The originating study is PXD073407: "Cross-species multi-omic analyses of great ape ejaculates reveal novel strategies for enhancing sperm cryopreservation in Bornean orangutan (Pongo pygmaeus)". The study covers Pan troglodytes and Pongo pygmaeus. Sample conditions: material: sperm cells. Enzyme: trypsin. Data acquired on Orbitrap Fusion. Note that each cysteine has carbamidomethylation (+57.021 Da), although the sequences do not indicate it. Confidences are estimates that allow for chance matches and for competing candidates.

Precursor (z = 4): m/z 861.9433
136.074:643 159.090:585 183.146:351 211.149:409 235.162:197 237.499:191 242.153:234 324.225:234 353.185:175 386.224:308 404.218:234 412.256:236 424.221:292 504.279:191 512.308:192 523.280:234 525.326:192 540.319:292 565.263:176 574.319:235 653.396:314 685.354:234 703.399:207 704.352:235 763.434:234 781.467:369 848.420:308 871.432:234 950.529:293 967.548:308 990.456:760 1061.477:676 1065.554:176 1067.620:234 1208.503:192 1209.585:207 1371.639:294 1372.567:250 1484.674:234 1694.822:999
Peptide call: QLQAVLQWVAASELNVPILYFAGDDEGIQEK, probability 0.90
Mods: none | Monoisotopic mass: 3443.7613 Da | Explained intensity: 64% | Backbone bonds with an ion: 12 of 30 | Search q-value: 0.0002
Peak identities: Y immonium 136.074, W immonium 159.090, b2+ 242.153, b3-NH3+ 353.185, y3+ 404.218, int(LQAV) 412.256, b4-NH3+ 424.221, b5-NH3+ 523.280, b5+ 540.319, y5+ 574.319, b6+ 653.396, y6-H2O+ 685.354, b7-H2O+ 763.434, b7+ 781.467, b8-NH3+ 950.529, b8+ 967.548, y9+ 990.456, y10+ 1061.477, y12+ 1371.639, y13+ 1484.674, y15+ 1694.822